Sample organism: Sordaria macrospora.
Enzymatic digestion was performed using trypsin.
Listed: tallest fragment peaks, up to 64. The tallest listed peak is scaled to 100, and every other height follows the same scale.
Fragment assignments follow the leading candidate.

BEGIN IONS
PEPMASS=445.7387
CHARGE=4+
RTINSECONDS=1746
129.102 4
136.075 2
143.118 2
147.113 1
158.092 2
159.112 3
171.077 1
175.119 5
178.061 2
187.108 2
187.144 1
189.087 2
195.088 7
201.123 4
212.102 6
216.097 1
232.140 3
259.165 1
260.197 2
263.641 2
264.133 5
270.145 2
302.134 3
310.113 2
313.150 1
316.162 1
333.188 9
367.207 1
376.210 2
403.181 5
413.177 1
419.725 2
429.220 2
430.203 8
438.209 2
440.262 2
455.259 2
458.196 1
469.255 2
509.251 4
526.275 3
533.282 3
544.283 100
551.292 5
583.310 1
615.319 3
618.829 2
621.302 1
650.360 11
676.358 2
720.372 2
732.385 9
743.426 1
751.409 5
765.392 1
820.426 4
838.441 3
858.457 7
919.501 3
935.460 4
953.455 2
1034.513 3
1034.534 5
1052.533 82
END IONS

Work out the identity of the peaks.
544.283 → y5
1052.533 → b10
650.360 → b6
333.188 → y3
430.203 → y4-17
195.088 → b2
212.102 → internal-PN
264.133 → y5-17(2+)
175.119 → y1
551.292 → b5
751.409 → b7
403.181 → internal-TSVD
1034.534 → b10-18
820.426 → b8-18
201.123 → internal-VT
838.441 → b8
232.140 → y2
615.319 → y6
526.275 → y5-18
302.134 → internal-SVD
533.282 → b5-18
159.112 → internal-SV-28
919.501 → b9-18
429.220 → y4-18
310.113 → b3
419.725 → b8(2+)
189.087 → internal-TS
187.108 → internal-SV
158.092 → y1-17
618.829 → b12(2+)
263.641 → y5-18(2+)
438.209 → b4
469.255 → b9(2+)
376.210 → b7(2+)
583.310 → b11(2+)
316.162 → y3-17
216.097 → internal-NT
313.150 → internal-PNT
171.077 → internal-TS-18

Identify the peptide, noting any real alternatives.
GHDKLVTSVDIAPNTGR (confidence 99%)

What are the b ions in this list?
b2, b3, b4, b5, b6, b7, b8, b9, b10, b11 and b12.

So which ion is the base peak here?
m/z 544.283 is labelled y5, which refers to the last 5 residues (PNTGR), charge 1+.